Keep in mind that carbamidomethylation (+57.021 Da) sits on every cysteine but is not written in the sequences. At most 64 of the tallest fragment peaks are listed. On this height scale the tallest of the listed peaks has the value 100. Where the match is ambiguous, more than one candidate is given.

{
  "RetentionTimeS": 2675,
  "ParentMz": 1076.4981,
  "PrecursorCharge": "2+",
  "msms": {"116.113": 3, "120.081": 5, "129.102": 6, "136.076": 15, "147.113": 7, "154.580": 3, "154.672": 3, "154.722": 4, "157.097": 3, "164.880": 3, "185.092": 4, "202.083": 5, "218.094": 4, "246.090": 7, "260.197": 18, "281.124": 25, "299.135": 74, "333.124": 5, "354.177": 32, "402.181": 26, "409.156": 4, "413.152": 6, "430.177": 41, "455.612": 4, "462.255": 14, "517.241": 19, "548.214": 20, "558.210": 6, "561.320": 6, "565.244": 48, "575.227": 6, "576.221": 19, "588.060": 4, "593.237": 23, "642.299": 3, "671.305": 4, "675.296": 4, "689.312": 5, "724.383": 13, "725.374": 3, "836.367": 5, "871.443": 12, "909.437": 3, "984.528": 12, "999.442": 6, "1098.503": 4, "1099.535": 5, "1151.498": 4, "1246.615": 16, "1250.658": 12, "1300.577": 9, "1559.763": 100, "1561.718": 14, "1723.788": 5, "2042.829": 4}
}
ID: PSNMYPTDFDLFYVSDIK - 0.99
Theoretical neutral mass: 2150.9871 Da | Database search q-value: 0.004 | Protein's organism: Periplaneta americana | Observed mass: 2150.982 Da
Ion assignments: y1 (147.113); y2 (260.197); y4 (462.255); y5 (561.320); y6 (724.383); y7 (871.443); y8 (984.528); y13 (1559.763); b2 (185.092); b3 (299.135); b4 (430.177); b5 (593.237); y1-H2O (129.102); b3-H2O (281.124); b4-NH3 (413.152); b5-H2O (575.227); b5-NH3 (576.221); a2 (157.097); a4 (402.181); a5 (565.244); int SN (202.083); int NM-CO (218.094); int NM (246.090); int SNM (333.124); int NMY (409.156); int PTDFDL (689.312); F immonium (120.081); Y immonium (136.076)

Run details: Sample organism: Periplaneta americana. Proteome of brain tissue from American cockroaches killed by exposure to a commercial pesticide (Laxman Rekha) was profiled to identify proteins expressed under pesticide stress. A single pooled brain lysate from treated insects was analysed. Proteolytic enzyme: trypsin. The peptide ions were fragmented by HCD; the mass spectrometer was Q Exactive.